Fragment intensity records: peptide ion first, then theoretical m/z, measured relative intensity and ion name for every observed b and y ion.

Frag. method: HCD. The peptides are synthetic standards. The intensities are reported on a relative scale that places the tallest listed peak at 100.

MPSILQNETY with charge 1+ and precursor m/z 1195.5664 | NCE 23
182.081 3 y1
229.101 2 b2
429.217 8 b4
526.214 5 y4
542.301 26 b5
654.273 32 y5
670.359 62 b6
767.357 46 y6
784.402 35 b7
880.441 9 y7
913.445 100 b8
967.473 11 y8
1014.492 69 b9
1064.526 11 y9

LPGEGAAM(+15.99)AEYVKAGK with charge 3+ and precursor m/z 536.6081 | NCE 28
147.113 17 y1
204.134 10 y2
211.144 44 b2
268.166 7 b3
275.171 22 y3
333.203 16 y6²⁺
397.208 8 b4
397.724 7 y7²⁺
403.266 22 y4
433.243 8 y8²⁺
502.335 35 y5
506.760 13 y9²⁺
525.267 12 b6
577.797 8 y11²⁺
596.304 43 b7
665.398 63 y6
667.326 29 b13²⁺
670.829 14 y13²⁺
699.340 100 y14²⁺
731.356 8 b15²⁺
743.339 26 b8
747.867 95 y15²⁺
794.441 24 y7
814.376 16 b9
865.478 26 y8
943.419 9 b10

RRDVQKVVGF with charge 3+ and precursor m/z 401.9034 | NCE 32
166.086 60 y1
214.622 16 b3²⁺
223.108 31 y2
328.185 10 b5²⁺
392.233 100 b6²⁺
421.245 6 y4
441.767 39 b7²⁺
491.301 19 b8²⁺
519.812 17 b9²⁺
655.363 4 b5
783.458 3 b6

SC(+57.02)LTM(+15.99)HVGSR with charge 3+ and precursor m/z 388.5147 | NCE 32
175.119 34 y1
248.070 56 b2
262.151 3 y2
278.154 63 y5²⁺
319.172 100 y3
351.671 36 y6²⁺
402.195 87 y7²⁺
418.241 76 y4
458.737 52 y8²⁺
538.752 8 y9²⁺
555.300 83 y5
702.335 17 y6
803.383 12 y7

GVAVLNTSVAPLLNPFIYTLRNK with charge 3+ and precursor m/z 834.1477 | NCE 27
147.113 1 y1
157.097 17 b2
228.134 100 b3
261.156 2 y2
327.203 63 b4
417.257 3 y3
440.287 22 b5
530.341 2 y4
554.330 4 b6
576.332 13 y9²⁺
631.389 7 y5
633.354 6 y10²⁺
655.377 6 b7
689.896 5 y11²⁺
742.409 3 b8
794.452 18 y6
794.964 85 y13²⁺
830.483 77 y14²⁺
841.478 2 b9
880.017 32 y15²⁺
907.536 7 y7
912.515 4 b10
923.533 55 y16²⁺
974.057 49 y17²⁺
1031.078 74 y18²⁺
1054.604 3 y8
1087.620 54 y19²⁺
1137.154 5 y20²⁺
1151.657 30 y9
1172.673 7 y21²⁺
1265.700 19 y10
1378.784 4 y11
1491.868 2 y12
1588.921 21 y13
1659.958 7 y14